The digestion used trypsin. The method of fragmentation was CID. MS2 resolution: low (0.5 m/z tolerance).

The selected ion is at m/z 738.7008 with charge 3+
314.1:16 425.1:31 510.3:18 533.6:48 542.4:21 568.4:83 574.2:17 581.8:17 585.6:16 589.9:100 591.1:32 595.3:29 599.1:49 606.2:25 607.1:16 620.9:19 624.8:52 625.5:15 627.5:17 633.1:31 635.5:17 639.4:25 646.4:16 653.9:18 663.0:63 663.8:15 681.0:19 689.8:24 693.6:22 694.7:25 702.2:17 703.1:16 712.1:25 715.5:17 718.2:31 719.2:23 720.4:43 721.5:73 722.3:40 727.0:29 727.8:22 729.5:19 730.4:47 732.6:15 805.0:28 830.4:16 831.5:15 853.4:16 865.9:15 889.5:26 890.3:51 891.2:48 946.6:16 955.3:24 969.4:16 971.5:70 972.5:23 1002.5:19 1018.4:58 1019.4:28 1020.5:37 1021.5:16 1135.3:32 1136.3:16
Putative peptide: FLGHNGEINTIQGNLNWMR
Estimated probability: 99%
PTMs: none | Formula: C97H148N30O28S | Calculated mass: 2213.0800 Da | Share of listed intensity explained: 32% | Bonds covered: 9 of 18 | Observed mass: 2213.081 Da | Order not fixed by the main ion series: L2-G3, H4-E7, I8-T10, G13-L15, N16-W17
Peak assignments: 589.9 [b11-H2O^2]; 663.0 [b12^2]; 1018.4 [y8]; 890.3 [y7]; 599.1 [b11^2]; 730.4 [y12^2]; 1020.5 [b18^2]; 633.1 [y16^3]; 1019.4 [y8 iso1]; 805.0 [b15^2]; 606.2 [y4]; 955.3 [b17^2]; 689.8 [y18^3]; 542.4 [b10^2]; 653.9 [b12-H2O^2]